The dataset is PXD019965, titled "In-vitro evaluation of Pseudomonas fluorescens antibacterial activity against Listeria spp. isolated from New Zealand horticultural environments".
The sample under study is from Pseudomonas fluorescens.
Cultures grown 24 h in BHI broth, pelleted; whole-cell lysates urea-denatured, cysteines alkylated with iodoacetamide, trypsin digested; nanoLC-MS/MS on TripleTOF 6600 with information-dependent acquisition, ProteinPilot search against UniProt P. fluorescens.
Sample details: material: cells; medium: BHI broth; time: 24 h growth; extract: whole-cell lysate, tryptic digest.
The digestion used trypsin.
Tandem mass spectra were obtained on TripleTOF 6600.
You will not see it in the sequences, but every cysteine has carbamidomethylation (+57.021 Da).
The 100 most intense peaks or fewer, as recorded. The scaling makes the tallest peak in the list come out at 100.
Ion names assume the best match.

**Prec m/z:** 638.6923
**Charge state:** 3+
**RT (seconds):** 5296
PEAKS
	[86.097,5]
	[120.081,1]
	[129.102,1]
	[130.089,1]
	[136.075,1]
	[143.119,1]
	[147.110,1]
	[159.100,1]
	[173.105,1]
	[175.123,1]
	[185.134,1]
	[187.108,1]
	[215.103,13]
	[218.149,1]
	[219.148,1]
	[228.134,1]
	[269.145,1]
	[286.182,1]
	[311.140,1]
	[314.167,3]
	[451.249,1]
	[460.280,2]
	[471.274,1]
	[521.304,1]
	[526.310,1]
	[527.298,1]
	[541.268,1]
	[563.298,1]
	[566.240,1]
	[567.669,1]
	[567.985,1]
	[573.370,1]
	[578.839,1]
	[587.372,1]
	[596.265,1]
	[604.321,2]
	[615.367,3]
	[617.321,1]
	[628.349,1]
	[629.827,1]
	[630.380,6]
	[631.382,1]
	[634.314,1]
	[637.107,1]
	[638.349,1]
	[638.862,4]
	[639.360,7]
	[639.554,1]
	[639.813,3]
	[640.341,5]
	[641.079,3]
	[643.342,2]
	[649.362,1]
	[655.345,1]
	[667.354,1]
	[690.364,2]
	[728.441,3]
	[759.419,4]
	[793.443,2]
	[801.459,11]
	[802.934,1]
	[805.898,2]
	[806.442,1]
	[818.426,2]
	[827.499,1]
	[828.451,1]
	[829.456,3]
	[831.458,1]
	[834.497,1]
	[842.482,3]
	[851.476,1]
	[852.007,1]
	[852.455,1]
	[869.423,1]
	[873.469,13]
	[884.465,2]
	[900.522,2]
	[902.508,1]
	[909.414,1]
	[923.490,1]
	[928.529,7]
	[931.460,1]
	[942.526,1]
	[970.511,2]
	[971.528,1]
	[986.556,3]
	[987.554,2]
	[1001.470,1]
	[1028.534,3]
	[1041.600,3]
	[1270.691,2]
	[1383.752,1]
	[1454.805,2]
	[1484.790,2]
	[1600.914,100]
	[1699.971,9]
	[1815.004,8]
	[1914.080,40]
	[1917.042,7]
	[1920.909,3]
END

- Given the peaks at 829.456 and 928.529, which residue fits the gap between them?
  The observed gap, 99.073, agrees with the residue mass of valine (V), 99.068.

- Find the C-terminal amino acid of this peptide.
  K = lysine.

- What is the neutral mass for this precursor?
  Applying (m/z − 1.00728) × 3 yields 1913.055 Da.

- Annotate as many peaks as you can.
  L/I immonium	86.097
y1-H2O	129.102
Y immonium	136.075
a2	187.108
b2	215.103
y2	218.149
int. IN	228.134
a3	286.182
b3	314.167
y4	460.280
b9++	521.304
y5	573.370
y6	630.380
y6 isotope	631.382
int. PYRVVI	728.441
y7	759.419
a7	801.459
b7	829.456
y8	873.469
b8	928.529
y9	986.556
y9 isotope	987.554
b9	1041.600
b13	1454.805
y14	1600.914
y15	1699.971
y16	1815.004
precursor	1914.080

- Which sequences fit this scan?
  * VDVPYRVVINEGIELAK	confident

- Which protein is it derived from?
  Transcription antitermination protein NusB (nusB, Q3K652), residues 118 to 134.

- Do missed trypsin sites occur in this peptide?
  The count is 1, after R6.

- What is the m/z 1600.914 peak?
  Ion y14 is the peak at m/z 1600.914: the last 14 residues (PYRVVINEGIELAK), charge 1+.

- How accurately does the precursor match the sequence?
  The calculated m/z comes out at 638.6947, for an error of -3.7 ppm.